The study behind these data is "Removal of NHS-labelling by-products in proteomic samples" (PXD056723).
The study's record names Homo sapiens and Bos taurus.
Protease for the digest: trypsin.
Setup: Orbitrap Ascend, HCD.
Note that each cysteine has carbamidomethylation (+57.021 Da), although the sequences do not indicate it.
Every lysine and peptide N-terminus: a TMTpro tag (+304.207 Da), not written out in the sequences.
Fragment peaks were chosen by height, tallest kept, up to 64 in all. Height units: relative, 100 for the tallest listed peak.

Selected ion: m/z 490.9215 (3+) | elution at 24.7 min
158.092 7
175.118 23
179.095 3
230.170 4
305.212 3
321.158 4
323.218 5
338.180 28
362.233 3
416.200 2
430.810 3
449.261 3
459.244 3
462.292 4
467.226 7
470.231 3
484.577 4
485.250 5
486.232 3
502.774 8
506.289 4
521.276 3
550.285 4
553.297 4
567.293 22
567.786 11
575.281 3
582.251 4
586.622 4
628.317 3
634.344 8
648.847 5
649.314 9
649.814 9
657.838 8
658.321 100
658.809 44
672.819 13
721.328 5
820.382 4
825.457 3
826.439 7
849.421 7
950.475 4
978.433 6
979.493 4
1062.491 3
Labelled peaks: y1-17 at 158.092, y1 at 175.118, whole tag at 305.212, y2-17 at 321.158, y2 at 338.180, b2 at 449.261, y3 at 467.226, p-17^3 at 485.250, b7^2 at 502.774, b3 at 506.289, b8^2 at 567.293, y4 at 582.251, b4 at 634.344, y5-17 at 721.328, y6-17 at 820.382, y9-17 at 1062.491
Leading candidate: SGGQVRDEYR
Reliability: secure, 99%
Competing matches: -
Modified residues: only the fixed ones | Chemical formula: C55[13C]7H100N18[15N]2O21 | Calculated monoisotopic mass: 1469.7547 Da | Precursor error: -8.2 ppm | Intensity explained: 32% | Cleavages seen: 7 of 9 | Measured neutral mass: 1469.743 Da | Residues whose order the peaks leave open: S1-G2, V5-R6